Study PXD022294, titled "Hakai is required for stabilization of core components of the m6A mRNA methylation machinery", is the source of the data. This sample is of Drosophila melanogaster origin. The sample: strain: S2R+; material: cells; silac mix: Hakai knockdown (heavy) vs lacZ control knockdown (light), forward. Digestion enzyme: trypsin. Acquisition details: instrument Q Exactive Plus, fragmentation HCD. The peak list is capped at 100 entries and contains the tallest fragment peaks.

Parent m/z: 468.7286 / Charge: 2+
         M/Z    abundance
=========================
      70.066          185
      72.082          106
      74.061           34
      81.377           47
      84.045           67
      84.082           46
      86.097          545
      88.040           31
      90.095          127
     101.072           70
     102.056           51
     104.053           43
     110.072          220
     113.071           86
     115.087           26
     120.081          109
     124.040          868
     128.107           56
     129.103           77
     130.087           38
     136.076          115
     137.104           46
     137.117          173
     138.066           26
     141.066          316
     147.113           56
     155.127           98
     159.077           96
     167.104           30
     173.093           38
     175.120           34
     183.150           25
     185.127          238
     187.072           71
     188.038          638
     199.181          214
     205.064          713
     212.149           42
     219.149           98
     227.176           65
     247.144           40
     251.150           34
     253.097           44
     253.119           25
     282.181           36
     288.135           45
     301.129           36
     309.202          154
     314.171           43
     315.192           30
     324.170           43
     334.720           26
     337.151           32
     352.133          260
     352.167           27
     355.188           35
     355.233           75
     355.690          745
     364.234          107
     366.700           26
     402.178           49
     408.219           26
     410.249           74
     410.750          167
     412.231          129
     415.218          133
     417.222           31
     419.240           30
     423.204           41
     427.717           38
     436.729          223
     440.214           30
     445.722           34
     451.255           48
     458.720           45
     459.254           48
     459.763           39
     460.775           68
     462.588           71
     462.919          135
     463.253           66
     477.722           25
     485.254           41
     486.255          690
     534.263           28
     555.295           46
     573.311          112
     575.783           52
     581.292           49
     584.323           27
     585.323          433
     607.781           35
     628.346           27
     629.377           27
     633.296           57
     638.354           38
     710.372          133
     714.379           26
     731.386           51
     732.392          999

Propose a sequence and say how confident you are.
GM(+15.99)FVATER(+10.01)
Match confidence: confident, 99%

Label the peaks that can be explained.
y6 (732.392), b2 (205.064), y4 (486.255), y5 (585.323), b2-64 (141.066), b3 (352.133), y1 (185.127), p-64^2+ (436.729), y3 (415.218), Imm-F (120.081), Imm-V (72.082), Imm-E-18 (84.045), Imm-E (102.056), b3-64 (288.135), Imm-M (104.053), y2 (314.171), Imm-T (74.061), y7^2+ (440.214), y6-18 (714.379), y6^2+ (366.700), y7-64^2+ (408.219)

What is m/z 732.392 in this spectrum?
The peak at m/z 732.392 belongs to y6, i.e. the last 6 residues (FVATER), charge 1+.

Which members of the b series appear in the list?
b2 and b3.